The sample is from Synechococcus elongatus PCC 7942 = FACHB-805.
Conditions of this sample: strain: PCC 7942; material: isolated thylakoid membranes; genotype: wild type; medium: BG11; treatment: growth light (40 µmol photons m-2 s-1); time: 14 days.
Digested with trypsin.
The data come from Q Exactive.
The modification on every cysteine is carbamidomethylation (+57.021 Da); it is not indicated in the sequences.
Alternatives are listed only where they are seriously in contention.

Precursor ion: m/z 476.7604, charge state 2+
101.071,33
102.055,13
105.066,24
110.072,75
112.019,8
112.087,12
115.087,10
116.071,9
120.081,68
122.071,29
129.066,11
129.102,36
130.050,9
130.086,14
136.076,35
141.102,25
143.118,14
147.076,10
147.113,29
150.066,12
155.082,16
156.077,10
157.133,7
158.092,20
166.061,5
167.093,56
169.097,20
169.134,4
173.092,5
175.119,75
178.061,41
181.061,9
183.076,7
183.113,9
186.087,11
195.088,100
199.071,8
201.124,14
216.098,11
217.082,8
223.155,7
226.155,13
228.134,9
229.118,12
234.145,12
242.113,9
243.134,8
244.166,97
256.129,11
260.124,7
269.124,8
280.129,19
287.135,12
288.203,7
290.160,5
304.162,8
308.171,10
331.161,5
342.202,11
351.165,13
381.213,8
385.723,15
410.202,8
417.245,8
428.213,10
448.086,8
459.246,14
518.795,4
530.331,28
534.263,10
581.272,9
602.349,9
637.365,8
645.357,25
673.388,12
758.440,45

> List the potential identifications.
* GHLDIIER | 0.90

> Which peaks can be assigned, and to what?
195.09 [b2]; 110.07 [Imm-H]; 175.12 [y1]; 167.09 [a2]; 758.44 [y6]; 530.33 [y4]; 645.36 [y5]; 158.09 [y1-NH3]; 102.06 [Imm-E]; 287.14 [y2-NH3]; 112.09 [Imm-R-NH3]; 342.20 [internal-LDI]; 308.17 [b3]; 304.16 [y2]; 417.25 [y3]; 290.16 [b3-H2O]

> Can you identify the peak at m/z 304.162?
Ion y2 is the peak at m/z 304.162: the last 2 residues (ER), charge 1+.

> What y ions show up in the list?
y1, y2, y3, y4, y5 and y6.